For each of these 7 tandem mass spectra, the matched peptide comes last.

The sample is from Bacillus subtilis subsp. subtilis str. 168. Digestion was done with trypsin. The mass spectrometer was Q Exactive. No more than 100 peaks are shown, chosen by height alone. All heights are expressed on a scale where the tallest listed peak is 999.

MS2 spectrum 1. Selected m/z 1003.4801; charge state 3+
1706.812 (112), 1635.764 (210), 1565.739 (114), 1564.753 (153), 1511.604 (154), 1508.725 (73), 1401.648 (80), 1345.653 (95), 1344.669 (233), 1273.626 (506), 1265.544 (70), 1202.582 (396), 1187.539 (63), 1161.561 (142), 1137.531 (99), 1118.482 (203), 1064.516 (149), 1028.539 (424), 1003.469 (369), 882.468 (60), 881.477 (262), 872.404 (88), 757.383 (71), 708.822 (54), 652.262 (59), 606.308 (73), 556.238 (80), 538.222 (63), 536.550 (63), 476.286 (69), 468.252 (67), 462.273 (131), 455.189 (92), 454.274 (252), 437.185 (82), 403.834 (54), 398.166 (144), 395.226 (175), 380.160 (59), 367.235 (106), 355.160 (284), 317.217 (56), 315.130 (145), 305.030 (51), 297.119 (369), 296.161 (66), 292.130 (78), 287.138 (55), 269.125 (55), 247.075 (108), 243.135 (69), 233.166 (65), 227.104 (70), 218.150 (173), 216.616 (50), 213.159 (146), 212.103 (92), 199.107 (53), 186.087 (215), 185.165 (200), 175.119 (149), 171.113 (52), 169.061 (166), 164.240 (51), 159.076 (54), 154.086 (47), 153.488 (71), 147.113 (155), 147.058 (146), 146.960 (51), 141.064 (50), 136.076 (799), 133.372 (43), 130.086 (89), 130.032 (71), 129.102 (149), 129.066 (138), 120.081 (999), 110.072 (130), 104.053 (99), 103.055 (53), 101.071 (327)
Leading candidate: EGQTGTNPEQLFAAGYAAC[+71.0371]FGGALEHVAK (prob. 0.90)
From protein: Organic hydroperoxide resistance protein OhrB (ohrB, P80242)
Peak annotations:
mz,ion
101.071,immonium Q
110.072,immonium H
120.081,immonium F
129.066,int AG
129.102,y(1)-H2O
130.086,y(1)-NH3
136.076,immonium Y
147.113,y(1)
159.076,a(2)
169.061,b(2)-H2O
171.113,int VA
186.087,int GQ
212.103,int NP
218.150,y(2)
243.135,int LE
287.138,a(3)
292.130,int AGY
297.119,b(3)-H2O
315.130,b(3)
317.217,y(3)
355.160,int PEQ
398.166,b(4)-H2O
454.274,y(4)
455.189,b(5)-H2O
556.238,b(6)-H2O
881.477,y(9)
1003.469,precursor^3
1028.539,y(10)
1137.531,b(11)-H2O
1202.582,y(11)
1273.626,y(12)
1344.669,y(13)
1564.753,y(15)
1635.764,y(16)
1706.812,y(17)

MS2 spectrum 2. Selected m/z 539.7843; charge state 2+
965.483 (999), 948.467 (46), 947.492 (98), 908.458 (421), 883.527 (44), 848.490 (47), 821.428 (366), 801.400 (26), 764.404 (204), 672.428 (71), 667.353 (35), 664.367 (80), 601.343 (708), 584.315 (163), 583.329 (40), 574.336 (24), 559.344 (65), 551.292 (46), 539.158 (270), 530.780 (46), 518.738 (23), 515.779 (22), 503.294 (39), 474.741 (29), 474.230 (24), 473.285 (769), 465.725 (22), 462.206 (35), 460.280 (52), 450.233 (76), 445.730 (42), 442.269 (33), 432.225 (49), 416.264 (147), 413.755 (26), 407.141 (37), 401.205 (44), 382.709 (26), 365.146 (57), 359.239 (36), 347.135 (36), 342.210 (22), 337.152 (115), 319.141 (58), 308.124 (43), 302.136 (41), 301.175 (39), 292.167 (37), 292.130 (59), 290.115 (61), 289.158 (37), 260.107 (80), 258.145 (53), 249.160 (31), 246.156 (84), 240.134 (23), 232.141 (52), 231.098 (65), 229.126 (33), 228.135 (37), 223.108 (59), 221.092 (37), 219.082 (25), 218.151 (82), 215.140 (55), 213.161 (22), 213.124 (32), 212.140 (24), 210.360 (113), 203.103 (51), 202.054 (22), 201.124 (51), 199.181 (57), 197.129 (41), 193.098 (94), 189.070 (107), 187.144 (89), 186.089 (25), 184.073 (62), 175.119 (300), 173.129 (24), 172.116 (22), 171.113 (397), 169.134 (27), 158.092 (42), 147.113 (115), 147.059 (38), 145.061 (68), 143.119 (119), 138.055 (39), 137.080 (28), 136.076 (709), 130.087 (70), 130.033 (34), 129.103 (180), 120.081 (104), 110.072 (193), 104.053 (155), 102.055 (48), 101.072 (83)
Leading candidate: MGAM[Oxidation]IVELAK (prob. 0.90)
Precursor error: -2.0 ppm; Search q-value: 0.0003; From protein: Uncharacterized protein YjjA (yjjA, O34394); Residues the ladder does not order: M1-G2, E7-L8
Peak annotations:
mz,ion
102.055,immonium E
104.053,immonium M
129.103,y(1)-H2O
130.087,y(1)-NH3
147.113,y(1)
189.070,b(2)
201.124,y(2)-NH3
218.151,y(2)
260.107,b(3)
407.141,b(4)
442.269,y(4)-H2O
460.280,y(4)
530.780,precursor-H2O^2
559.344,y(5)
672.428,y(6)
883.527,y(9)-CH4SO

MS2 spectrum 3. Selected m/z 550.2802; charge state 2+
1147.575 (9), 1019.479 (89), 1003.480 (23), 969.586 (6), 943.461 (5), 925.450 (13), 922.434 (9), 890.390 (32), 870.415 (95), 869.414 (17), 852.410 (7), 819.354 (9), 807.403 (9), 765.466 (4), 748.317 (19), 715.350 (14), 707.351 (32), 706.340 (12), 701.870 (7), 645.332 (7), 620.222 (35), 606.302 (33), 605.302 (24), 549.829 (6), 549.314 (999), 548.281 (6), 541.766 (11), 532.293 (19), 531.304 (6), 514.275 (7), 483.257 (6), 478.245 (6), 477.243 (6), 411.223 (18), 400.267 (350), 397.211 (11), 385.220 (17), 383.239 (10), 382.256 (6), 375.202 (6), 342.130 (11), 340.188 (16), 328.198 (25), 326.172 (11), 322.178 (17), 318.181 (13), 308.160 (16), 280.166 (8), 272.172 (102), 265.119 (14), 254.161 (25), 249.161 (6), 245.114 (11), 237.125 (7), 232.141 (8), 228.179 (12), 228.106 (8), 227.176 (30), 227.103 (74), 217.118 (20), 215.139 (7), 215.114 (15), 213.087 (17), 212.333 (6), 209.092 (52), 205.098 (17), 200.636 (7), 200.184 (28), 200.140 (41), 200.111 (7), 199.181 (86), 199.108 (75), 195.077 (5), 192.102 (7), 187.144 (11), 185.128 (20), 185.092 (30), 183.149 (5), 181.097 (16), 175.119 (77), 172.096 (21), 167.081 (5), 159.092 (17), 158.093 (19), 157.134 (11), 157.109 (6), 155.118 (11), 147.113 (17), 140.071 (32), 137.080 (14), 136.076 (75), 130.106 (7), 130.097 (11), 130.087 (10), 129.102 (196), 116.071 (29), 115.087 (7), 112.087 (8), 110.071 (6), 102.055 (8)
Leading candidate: RLDYVYDR (prob. 0.90)
Precursor error: +0.0 ppm; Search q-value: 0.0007; From protein: Probable N-acetyl-LL-diaminopimelate aminotransferase (dapX, P16524); Residues the ladder does not order: L2-D3, V5-D7
Peak annotations:
mz,ion
112.087,immonium R-NH3
136.076,immonium Y
137.080,immonium Y 13C
157.109,y(1)-H2O
158.093,y(1)-NH3
175.119,y(1)
385.220,b(3)
541.766,precursor-NH3^2
548.281,b(4)
715.350,y(5)
925.450,b(7)
943.461,y(7)

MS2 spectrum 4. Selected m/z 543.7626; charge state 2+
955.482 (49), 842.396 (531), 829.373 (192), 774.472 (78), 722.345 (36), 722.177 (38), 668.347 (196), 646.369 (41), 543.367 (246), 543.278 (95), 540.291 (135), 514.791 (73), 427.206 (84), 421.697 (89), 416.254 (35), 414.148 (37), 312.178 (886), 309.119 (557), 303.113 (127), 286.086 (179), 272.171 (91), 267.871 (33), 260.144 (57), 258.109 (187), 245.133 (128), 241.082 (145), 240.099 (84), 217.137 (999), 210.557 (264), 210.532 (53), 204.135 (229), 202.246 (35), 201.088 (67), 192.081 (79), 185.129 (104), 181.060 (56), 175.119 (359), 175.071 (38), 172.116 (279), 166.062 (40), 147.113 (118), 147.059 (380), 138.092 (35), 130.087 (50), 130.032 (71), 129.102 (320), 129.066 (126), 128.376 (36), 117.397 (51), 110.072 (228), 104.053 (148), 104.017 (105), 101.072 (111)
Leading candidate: MLC[+71.0371]QLDHR (prob. 0.90)
From protein: Glutamate synthase [NADPH] large chain (gltA, P39812)
Peak annotations:
mz,ion
101.072,immonium Q
104.053,immonium M
110.072,immonium H
175.119,y(1)
217.137,a(2)
245.133,b(2)
303.113,int C[+71.0371]Q
312.178,y(2)
421.697,y(6)^2
427.206,y(3)
540.291,y(4)
668.347,y(5)
842.396,y(6)
955.482,y(7)

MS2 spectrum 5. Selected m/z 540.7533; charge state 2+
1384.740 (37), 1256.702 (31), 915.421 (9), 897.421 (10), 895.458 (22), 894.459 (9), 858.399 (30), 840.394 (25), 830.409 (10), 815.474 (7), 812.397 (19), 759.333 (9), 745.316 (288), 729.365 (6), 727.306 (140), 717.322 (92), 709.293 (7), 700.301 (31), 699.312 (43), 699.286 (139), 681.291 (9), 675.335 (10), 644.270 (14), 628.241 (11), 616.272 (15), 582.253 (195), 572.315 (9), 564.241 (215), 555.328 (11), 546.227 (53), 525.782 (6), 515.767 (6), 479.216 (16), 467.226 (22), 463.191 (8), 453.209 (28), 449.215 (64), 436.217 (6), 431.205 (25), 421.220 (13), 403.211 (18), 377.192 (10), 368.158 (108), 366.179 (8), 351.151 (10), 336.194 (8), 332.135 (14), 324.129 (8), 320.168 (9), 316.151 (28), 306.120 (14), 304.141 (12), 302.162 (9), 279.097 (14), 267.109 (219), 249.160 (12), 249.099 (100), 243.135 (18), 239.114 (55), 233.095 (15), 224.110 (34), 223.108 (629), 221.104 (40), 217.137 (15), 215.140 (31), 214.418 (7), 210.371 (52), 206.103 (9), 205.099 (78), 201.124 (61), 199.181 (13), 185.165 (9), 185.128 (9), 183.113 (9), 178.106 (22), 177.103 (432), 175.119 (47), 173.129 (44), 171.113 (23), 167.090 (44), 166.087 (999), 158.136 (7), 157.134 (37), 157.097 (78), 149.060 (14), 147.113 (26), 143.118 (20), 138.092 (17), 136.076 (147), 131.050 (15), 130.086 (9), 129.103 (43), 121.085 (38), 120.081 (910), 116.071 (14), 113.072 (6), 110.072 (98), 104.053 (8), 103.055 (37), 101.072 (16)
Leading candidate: TGKETEEMR (prob. 0.90)
Precursor error: +0.3 ppm; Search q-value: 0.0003; From protein: Phage-like element PBSX protein XkdF (xkdF, P54326); Residues the ladder does not order: T1-T5, E6-M8
Peak annotations:
mz,ion
104.053,immonium M
175.119,y(1)
453.209,y(7)-NH3^2
546.227,y(4)-H2O
564.241,y(4)

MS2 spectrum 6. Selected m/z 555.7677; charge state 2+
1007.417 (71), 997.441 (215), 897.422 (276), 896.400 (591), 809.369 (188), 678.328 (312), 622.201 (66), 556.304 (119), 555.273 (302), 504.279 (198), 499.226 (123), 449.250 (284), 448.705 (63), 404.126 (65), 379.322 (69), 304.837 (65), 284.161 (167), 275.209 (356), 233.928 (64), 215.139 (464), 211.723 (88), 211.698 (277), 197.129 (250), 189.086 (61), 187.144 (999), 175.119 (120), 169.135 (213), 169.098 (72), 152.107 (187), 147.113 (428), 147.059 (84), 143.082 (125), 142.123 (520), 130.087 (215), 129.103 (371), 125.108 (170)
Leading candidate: LTSMC[+71.0371]NDKK (prob. 0.90)
From protein: GTP cyclohydrolase 1 type 2 homolog (yqfO, P54472)
Peak annotations:
mz,ion
129.103,y(1)-H2O
130.087,y(1)-NH3
147.113,y(1)
187.144,a(2)
189.086,int TS
197.129,b(2)-H2O
215.139,b(2)
275.209,y(2)
284.161,b(3)-H2O
404.126,int C[+71.0371]ND
448.705,y(7)^2
499.226,y(8)^2
504.279,y(4)
678.328,y(5)
809.369,y(6)
896.400,y(7)
997.441,y(8)

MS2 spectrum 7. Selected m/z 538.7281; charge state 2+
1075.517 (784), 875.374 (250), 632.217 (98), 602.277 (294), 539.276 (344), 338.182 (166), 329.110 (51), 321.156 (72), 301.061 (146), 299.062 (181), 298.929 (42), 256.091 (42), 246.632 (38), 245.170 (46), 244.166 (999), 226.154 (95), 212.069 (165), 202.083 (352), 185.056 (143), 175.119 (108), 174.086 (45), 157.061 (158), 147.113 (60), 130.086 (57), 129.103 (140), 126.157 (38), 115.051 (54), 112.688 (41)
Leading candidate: SNSGEGGEDPK (prob. 0.90)
Precursor error: -0.1 ppm; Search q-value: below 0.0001; From protein: Glutamate synthase [NADPH] large chain (gltA, P39812); Residues the ladder does not order: S1-N2, S3-E5, G6-D9
Peak annotations:
mz,ion
115.051,int GG
129.103,y(1)-H2O
130.086,y(1)-NH3
147.113,y(1)
174.086,a(2)
185.056,b(2)-NH3
202.083,b(2)
226.154,y(2)-H2O
244.166,y(2)
245.170,y(2) 13C
329.110,b(4)-NH3
602.277,y(6)
875.374,y(9)